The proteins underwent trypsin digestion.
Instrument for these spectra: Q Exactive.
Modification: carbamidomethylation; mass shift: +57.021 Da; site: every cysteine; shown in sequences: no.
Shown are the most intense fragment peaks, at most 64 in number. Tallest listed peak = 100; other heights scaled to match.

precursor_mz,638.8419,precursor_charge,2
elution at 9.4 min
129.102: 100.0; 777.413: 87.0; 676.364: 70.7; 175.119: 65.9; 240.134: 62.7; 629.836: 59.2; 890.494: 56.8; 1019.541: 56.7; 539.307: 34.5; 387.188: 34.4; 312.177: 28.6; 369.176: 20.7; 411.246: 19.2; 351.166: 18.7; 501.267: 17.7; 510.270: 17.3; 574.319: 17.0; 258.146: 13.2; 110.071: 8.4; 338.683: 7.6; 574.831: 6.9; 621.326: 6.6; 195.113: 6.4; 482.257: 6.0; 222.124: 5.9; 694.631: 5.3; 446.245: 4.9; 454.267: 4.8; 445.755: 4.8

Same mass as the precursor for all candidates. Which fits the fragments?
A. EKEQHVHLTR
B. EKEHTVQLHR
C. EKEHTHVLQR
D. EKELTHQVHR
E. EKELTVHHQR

It is D, EKELTHQVHR.

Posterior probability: 99%
Identified fragments: {"175.119": "y1", "312.177": "y2", "411.246": "y3", "539.307": "y4", "676.364": "y5", "338.683": "y5++", "777.413": "y6", "890.494": "y7", "445.755": "y7++", "1019.541": "y8", "510.270": "y8++", "574.319": "y9++", "258.146": "b2", "387.188": "b3", "501.267": "y8-H2O++", "240.134": "b2-H2O", "369.176": "b3-H2O", "482.257": "b4-H2O", "629.836": "precursor-H2O++", "110.071": "imm. H"}